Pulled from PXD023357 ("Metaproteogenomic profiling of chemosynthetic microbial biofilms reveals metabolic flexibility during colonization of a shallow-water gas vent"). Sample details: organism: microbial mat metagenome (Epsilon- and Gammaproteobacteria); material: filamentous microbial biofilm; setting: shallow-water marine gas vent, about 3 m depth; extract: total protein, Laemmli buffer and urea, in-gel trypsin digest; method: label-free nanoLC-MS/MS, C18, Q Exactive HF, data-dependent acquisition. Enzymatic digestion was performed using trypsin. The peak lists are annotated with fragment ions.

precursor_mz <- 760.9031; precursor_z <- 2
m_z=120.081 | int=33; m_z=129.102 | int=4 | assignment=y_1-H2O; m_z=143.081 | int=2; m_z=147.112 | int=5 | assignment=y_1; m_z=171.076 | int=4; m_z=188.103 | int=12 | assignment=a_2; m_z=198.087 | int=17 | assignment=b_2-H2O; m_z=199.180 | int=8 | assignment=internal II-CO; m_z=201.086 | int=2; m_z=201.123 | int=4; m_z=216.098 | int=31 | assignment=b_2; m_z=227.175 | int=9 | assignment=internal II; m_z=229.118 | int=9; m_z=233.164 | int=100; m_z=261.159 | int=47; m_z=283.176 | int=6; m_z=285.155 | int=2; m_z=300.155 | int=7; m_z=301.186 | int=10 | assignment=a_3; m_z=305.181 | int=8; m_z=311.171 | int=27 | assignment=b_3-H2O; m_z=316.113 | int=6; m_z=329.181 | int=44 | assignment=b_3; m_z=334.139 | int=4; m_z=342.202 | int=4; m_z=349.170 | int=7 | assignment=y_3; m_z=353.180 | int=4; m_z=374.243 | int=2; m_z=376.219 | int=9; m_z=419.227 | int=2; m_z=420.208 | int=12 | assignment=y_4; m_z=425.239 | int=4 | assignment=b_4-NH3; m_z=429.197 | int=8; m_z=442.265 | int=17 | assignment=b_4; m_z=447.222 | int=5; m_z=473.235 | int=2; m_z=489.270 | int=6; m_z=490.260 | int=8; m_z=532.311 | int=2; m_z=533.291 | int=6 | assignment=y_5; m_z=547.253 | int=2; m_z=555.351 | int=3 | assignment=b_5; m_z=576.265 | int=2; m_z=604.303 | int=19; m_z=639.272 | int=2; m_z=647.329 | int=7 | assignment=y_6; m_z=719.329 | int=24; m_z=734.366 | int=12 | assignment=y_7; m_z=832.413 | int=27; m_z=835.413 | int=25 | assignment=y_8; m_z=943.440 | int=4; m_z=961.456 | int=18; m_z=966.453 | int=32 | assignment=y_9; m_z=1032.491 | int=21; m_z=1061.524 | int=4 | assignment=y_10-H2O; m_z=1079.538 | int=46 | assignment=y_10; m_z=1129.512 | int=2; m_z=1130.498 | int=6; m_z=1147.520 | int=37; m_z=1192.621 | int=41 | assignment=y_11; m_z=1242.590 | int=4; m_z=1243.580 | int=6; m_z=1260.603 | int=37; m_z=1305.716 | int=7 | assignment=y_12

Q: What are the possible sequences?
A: NTIIIMTSNIASDK
Confidence: very high

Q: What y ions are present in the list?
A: y1, y3, y4, y5, y6, y7, y8, y9, y10, y11 and y12.

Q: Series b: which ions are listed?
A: b2, b3, b4 and b5.

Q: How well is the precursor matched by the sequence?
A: Theoretical m/z = 760.9031, thus error = 0.0 ppm.